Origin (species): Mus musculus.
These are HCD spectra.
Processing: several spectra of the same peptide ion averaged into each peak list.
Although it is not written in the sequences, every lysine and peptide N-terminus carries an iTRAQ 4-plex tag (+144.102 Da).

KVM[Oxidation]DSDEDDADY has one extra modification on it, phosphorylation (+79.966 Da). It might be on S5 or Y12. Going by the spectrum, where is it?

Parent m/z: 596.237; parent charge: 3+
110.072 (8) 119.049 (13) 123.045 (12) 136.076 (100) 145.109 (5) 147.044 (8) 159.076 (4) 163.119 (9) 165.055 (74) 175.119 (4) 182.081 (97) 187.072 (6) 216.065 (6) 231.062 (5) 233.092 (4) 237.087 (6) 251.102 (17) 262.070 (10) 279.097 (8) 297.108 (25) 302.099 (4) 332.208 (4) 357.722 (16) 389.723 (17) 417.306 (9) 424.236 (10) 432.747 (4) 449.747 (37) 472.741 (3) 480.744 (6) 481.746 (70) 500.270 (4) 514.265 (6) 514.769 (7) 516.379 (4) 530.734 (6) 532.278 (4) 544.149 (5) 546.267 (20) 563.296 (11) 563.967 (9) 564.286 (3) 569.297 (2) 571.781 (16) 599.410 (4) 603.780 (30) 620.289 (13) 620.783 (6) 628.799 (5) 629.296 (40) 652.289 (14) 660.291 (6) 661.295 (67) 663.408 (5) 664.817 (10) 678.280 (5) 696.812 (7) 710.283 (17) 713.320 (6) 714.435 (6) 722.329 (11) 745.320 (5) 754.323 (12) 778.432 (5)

Site assignment: S5 (KVM[Oxidation]DS[Phospho]DEDDADY). A fit to y1+ at 182.081, y2+ at 297.108 and b9++ at 710.283 is obtained with S5 and not with Y12.

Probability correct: 99%
Peak annotations: 182.08 [y1+]; 297.11 [y2+]; 417.31 [b1+]; 516.38 [b2+]; 663.41 [b3+]; 332.21 [b3++]; 778.43 [b4+]; 389.72 [b4++]; 530.73 [b6++]; 710.28 [b9++]; 279.10 [y2-H2O+]; 599.41 [b3-CH4SO+]; 714.44 [b4-CH4SO+]; 424.24 [b5-H3PO4++]; 481.75 [b6-H3PO4++]; 546.27 [b7-H3PO4++]; 603.78 [b8-H3PO4++]; 661.30 [b9-H3PO4++]; 696.81 [b10-H3PO4++]; 754.32 [b11-H3PO4++]; 159.08 [int DA-CO]; 187.07 [int DA]; 231.06 [int DD]; 302.10 [int DDA]; 136.08 [imm. Y]; 145.11 [intact tag]